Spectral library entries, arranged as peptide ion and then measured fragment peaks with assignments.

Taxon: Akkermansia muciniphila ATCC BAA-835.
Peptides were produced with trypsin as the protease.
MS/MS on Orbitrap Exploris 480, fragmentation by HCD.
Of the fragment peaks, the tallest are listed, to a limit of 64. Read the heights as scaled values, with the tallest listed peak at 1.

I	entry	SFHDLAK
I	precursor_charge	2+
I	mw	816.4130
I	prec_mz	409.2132
#mass	I(rel)	label
110.071	0.34	imm H
110.081	0.02
120.081	0.16	imm F
129.102	0.41	y1-18
130.086	0.29	y1-17
136.075	0.02
143.118	0.05
147.113	0.31	y1
147.128	0.02
162.092	0.06
175.119	0.04
181.109	0.01
197.128	0.02
200.139	0.02	y2-18
201.124	0.03	y2-17
207.113	1.00	a2
218.150	0.14	y2
229.117	0.04	internal DL
235.081	0.01
235.107	0.06	b2
253.093	0.27	internal HD
285.135	0.04	internal FH
286.643	0.02
292.163	0.54	y5(2+)
300.153	0.02	internal DLA
323.697	0.03
331.234	0.16	y3
338.181	0.02
348.167	0.11
354.155	0.09	b3-18
365.698	0.22	y6(2+)
366.175	0.17	internal HDL
372.167	0.10	b3
382.689	0.05
400.155	0.04
416.297	0.02
419.201	0.02
437.214	0.25	internal HDLA
446.261	0.27	y4
455.224	0.08
469.180	0.03	b4-18
472.286	0.01
484.267	0.01
487.193	0.33	b4
513.231	0.03
545.340	0.02
557.266	0.02
558.229	0.02
565.314	0.07	y5-18
566.307	0.01
572.284	0.06	a5
582.264	0.03	b5-18
583.320	0.67	y5
600.277	0.18	b5
603.307	0.02
612.273	0.01
641.295	0.02
643.317	0.02	a6
646.391	0.06
647.386	0.03
653.300	0.03	b6-18
671.317	0.09	b6
689.319	0.03
730.391	0.04	y6
Conf.: 99%

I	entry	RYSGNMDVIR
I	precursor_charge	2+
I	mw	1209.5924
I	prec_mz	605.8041
#mass	I(rel)	label
101.071	0.18
102.055	0.28
110.071	0.27
129.102	1.00
130.086	0.14
136.076	0.19	imm Y
145.097	0.15
147.113	0.28
155.082	0.17
173.092	0.37
175.119	0.74	y1
186.087	0.18
226.119	0.15
227.176	0.17
244.129	0.40
246.181	0.16
272.172	0.16
274.177	0.15
319.175	0.20
331.126	0.14
362.148	0.43
387.270	0.43	y3
426.218	0.20
463.225	0.23
467.722	0.15
525.286	0.18
526.294	0.20
531.765	0.21
541.235	0.24
561.326	0.20
587.329	0.18
588.316	0.43
589.294	0.16
596.795	0.26	p-18(2+)
597.289	0.71	p-17(2+)
634.289	0.23
644.802	0.19
654.319	0.37
688.338	0.29
689.356	0.41
696.829	0.38
709.303	0.17	b6
729.434	0.15
730.436	0.24
731.443	0.30
740.705	0.21
753.371	0.14
757.447	0.18
758.455	0.18
767.400	0.22
806.335	0.45
807.313	0.24	b7-17
824.335	0.68	b7
851.413	0.21
852.418	0.55
896.444	0.44
897.459	0.18
914.462	0.26
923.405	0.24	b8
934.433	0.23
993.508	0.14
1036.490	0.22	b9
1037.489	0.35
1054.508	0.17	y9
Conf.: 99%